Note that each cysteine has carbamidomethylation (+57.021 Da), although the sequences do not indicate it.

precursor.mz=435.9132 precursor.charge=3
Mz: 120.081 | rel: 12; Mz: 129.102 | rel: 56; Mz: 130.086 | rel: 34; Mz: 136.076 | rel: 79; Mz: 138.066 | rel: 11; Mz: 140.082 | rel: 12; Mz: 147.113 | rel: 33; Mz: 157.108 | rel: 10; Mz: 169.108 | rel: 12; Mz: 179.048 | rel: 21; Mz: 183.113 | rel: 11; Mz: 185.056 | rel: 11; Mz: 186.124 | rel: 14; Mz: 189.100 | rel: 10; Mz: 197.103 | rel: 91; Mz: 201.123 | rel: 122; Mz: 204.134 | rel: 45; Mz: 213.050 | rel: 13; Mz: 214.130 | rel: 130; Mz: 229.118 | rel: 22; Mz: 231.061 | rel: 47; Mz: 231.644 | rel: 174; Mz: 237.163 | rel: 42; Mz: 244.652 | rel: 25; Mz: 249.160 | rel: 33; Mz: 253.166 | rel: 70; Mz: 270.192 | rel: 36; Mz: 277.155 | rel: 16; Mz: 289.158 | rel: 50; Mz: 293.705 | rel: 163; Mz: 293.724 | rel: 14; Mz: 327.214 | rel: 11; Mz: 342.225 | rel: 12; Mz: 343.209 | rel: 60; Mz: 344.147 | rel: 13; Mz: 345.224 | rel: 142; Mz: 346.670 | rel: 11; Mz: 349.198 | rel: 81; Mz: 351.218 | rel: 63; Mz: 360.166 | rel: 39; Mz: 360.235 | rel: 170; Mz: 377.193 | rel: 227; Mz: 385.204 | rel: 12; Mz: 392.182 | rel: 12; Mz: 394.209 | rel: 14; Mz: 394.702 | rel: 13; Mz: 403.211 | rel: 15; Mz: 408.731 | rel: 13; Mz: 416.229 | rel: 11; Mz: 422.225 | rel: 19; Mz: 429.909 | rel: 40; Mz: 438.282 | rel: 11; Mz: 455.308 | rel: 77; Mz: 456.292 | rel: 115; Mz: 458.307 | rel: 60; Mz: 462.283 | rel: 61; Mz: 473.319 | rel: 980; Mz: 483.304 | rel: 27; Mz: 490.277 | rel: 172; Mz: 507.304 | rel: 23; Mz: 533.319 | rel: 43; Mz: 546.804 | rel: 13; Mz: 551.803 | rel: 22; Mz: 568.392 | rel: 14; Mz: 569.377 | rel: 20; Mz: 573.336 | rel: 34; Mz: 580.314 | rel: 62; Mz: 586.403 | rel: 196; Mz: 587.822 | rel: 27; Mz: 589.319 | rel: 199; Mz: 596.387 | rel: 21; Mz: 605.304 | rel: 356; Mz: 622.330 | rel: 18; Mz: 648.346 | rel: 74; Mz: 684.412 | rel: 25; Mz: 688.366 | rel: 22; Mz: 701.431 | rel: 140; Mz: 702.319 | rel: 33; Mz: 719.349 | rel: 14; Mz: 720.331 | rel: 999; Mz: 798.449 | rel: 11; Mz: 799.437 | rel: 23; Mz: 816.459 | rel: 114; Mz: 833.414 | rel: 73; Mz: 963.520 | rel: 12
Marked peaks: 129.102: y1-H2O | 130.086: y1-NH3 | 136.076: immonium Y | 147.113: y1 | 186.124: y2-H2O | 189.100: b3(2+) | 197.103: b2-NH3 | 201.123: internal-LD-CO | 204.134: y2 | 214.130: b2 | 229.118: internal-LD | 231.061: internal-DD | 237.163: y4(2+) | 249.160: internal-YL-CO | 270.192: internal-LR | 277.155: internal-YL | 293.705: y5(2+) | 327.214: internal-LRG | 342.225: y3-H2O | 343.209: y3-NH3 | 344.147: internal-LDD | 349.198: a3 | 351.218: y6(2+) | 360.166: b3-NH3 | 360.235: y3 | 377.193: b3 | 392.182: internal-YLD | 408.731: y7(2+) | 429.909: p-H2O(3+) | 455.308: y4-H2O | 456.292: y4-NH3 | 462.283: a4 | 473.319: y4 | 490.277: b4 | 546.804: y9(2+) | 551.803: b9(2+) | 569.377: y5-NH3 | 580.314: b10(2+) | 586.403: y5 | 605.304: b5 | 701.431: y6 | 702.319: b6-H2O | 720.331: b6 | 798.449: y7-H2O | 799.437: y7-NH3 | 816.459: y7 | 833.414: b7
Best hit: GRYLDDILRGK, 99%
Elemental formula: C57H96N18O17; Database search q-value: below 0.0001; Organism: Trichoplusia ni; Neutral mass: 1304.718 Da

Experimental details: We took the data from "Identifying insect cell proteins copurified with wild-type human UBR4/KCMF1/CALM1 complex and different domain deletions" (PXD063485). The sample material stems from Trichoplusia ni. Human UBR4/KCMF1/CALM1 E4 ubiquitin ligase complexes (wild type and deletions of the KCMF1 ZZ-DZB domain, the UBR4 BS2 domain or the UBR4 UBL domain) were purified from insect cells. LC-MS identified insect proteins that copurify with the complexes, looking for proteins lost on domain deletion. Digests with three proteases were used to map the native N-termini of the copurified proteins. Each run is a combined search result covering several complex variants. Recorded for this sample: strain: High Five cells; material: purified recombinant human UBR4/KCMF1/CALM1 complex with copurified insect proteins; extract: HisTrap affinity and size-exclusion purification. Digestion protease: trypsin. Instrument = Orbitrap Exploris 480; fragmentation = HCD.